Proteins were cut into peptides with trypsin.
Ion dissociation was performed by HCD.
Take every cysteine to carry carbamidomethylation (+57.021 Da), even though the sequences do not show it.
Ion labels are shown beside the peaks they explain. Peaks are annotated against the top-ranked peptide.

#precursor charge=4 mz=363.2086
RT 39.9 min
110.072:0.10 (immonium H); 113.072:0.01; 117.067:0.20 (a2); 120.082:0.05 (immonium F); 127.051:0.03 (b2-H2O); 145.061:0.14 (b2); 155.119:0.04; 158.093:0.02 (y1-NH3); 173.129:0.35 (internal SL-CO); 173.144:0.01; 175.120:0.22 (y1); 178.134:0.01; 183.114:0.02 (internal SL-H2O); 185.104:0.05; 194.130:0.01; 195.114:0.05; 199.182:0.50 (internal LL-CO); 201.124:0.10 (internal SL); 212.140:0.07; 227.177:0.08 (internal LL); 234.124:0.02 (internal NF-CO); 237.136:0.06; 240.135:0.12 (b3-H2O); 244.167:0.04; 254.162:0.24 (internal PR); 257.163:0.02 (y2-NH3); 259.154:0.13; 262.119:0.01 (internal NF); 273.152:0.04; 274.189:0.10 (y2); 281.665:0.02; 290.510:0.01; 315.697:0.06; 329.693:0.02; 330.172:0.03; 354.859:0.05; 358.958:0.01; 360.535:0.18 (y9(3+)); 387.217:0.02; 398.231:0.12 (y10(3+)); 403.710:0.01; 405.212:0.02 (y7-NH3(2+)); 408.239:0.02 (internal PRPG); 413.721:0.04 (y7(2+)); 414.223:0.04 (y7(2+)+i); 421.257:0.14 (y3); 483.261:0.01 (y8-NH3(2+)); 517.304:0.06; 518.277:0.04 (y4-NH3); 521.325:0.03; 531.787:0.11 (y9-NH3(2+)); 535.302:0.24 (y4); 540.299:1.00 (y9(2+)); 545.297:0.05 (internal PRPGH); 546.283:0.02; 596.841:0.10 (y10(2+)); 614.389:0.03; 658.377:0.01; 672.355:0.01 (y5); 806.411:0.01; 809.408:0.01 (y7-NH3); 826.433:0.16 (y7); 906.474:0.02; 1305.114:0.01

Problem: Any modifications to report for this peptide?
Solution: Negative.

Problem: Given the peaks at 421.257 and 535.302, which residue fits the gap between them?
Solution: A difference of 114.045 is observed; it matches asparagine (N), residue mass 114.043.

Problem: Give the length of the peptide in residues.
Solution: 13 residues.

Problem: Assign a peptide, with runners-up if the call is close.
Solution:
1) GSLLPRPGHNFVR	confident, 99%

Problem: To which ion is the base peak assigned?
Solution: The peak at m/z 540.299 is y9(2+): the last 9 residues (PRPGHNFVR), charge 2+.

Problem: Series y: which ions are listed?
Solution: y1, y2, y3, y4, y5, y7, y9 and y10.

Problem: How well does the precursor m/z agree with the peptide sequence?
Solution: Using the theoretical m/z of 363.2073, one obtains an error of +3.6 ppm.